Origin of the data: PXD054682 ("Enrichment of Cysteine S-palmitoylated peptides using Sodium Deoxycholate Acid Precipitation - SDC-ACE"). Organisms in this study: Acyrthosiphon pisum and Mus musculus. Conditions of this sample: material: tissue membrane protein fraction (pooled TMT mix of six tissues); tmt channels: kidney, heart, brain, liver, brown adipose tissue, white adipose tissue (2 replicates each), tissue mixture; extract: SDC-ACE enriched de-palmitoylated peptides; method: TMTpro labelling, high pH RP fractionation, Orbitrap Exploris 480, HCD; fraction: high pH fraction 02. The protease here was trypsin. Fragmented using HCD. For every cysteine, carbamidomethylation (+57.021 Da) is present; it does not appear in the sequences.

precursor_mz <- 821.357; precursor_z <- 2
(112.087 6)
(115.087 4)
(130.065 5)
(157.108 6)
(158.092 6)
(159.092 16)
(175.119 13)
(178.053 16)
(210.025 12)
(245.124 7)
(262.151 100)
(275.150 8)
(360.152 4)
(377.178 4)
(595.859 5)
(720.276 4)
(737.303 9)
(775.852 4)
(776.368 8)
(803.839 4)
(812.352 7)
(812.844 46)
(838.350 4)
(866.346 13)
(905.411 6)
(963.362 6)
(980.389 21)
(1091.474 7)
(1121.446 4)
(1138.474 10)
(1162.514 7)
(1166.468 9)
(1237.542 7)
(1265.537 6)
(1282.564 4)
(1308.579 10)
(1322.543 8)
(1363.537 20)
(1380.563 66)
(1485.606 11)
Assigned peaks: 112.087 immonium R-NH3, 157.108 y1-H2O+, 158.092 y1-NH3+, 159.092 immonium W, 175.119 y1+, 245.124 y2-NH3+, 262.151 y2+, 360.152 y3-NH3+, 377.178 y3+, 720.276 b6-NH3+, 737.303 b6+, 776.368 y6+, 812.352 precursor-H2O++, 812.844 precursor-NH3++, 838.350 a7+, 866.346 b7+, 905.411 y7+, 963.362 b8-NH3+, 980.389 b8+, 1091.474 y9+, 1138.474 a9+, 1162.514 y10+, 1166.468 b9+, 1237.542 a10+, 1265.537 b10+, 1322.543 y11+, 1363.537 b11-NH3+, 1380.563 b11+, 1485.606 y12+
Best hit: RYCAGEENWVDSR
Confidence in the match: high
Modifications: only the fixed ones | Chemical formula: C68H100N22O24S | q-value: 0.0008 | Precursor neutral mass: 1640.699 Da | Order not shown by the fragments: G5-E6